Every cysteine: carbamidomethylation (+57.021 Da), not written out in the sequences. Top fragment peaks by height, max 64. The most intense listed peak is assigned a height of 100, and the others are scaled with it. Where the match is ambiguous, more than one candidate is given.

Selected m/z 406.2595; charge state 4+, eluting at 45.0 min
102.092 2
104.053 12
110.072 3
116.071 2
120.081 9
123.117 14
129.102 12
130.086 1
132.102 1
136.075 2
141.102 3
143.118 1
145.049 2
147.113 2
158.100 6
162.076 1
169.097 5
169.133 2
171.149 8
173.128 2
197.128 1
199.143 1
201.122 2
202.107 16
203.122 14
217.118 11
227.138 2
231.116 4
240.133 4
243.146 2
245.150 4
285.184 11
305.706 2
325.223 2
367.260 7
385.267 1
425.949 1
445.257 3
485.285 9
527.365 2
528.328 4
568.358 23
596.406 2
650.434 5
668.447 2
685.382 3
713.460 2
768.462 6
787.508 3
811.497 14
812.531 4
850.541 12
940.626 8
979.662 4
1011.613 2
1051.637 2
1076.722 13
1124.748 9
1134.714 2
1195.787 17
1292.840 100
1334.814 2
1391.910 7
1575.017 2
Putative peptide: MVVPAALKVVRLKPT - 99%
Mods: none
Calculated mass: 1621.0113 Da
Error: -1.5 ppm
Cleavages seen: 9 of 14
Neutral mass: 1621.009 Da
Residues the ladder does not order: M1-V2, V10-K13, P14-T15
Fragment ions:
| m/z | ion |
|---|---|
| 217.118 | y2 |
| 713.460 | y6 |
| 812.531 | y7 |
| 940.626 | y8 |
| 527.365 | y9²⁺ |
| 1124.748 | y10 |
| 1195.787 | y11 |
| 1292.840 | y12 |
| 1391.910 | y13 |
| 231.116 | b2 |
| 203.122 | a2 |
| 141.102 | int. PA-CO |
| 169.097 | int. PA |
| 169.133 | int. VP-CO |
| 171.149 | int. VV-CO |
| 197.128 | int. VP |
| 199.143 | int. VV |
| 240.133 | int. PAA |
| 104.053 | imm M |

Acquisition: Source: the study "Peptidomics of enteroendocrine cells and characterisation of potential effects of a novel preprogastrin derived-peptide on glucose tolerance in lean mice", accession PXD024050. In terms of species, the sample is from Mus musculus. Proteolytic digestion was not part of the sample preparation. The mass spectrometer was Q Exactive.